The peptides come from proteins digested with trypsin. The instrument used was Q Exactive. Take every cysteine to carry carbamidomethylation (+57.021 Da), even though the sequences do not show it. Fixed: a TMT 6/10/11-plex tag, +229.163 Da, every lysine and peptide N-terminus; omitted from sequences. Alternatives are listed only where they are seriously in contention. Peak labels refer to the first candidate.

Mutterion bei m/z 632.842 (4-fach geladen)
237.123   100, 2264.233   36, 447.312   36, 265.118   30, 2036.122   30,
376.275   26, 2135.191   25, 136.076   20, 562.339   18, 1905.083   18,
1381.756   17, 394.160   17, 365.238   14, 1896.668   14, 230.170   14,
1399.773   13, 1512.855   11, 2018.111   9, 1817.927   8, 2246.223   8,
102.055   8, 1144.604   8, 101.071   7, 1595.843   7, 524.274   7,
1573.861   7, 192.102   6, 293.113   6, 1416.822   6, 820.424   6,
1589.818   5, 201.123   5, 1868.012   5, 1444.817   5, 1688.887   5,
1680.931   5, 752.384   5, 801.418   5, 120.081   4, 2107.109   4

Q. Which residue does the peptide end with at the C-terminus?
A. K, lysine.

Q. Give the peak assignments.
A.
- 376.275: y1
- 447.312: y2
- 562.339: y3
- 820.424: y5
- 524.274: y7++
- 1144.604: y8
- 1399.773: y10
- 1512.855: y11
- 1595.843: b11
- 1381.756: y10-H2O
- 102.055: imm. E
- 136.076: imm. Y
- 230.170: whole tag

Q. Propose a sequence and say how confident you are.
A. TYEVMYIVRPNIEEDAK
Assignment confidence: high, 99%